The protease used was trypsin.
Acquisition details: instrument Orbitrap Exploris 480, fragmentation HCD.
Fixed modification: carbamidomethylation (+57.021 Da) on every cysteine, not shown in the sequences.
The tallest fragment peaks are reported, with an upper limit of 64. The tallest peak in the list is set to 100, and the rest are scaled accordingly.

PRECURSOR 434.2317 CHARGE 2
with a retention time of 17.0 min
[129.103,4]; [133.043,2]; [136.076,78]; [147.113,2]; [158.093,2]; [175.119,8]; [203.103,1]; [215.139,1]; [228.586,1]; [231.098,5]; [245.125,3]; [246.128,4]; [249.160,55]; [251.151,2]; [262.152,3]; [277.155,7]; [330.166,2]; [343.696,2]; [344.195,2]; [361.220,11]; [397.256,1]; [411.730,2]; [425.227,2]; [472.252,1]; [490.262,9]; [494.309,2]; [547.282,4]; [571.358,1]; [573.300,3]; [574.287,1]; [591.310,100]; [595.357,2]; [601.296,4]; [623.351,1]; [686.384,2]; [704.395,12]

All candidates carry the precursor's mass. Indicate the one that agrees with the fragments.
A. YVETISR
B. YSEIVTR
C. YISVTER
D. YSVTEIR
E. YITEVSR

Option E.

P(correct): 99%
Fragment annotation: 136.076 (Imm-Y); 158.093 (y1-NH3); 175.119 (y1); 203.103 (int TE-CO); 215.139 (int IT); 231.098 (int TE); 245.125 (y2-NH3); 249.160 (a2); 262.152 (y2); 277.155 (b2); 330.166 (int TEV); 343.696 (y6-H2O^2); 344.195 (y3-NH3); 361.220 (y3); 425.227 (prec-H2O^2); 472.252 (y4-H2O); 490.262 (y4); 573.300 (y5-H2O); 574.287 (y5-NH3); 591.310 (y5); 686.384 (y6-H2O); 704.395 (y6)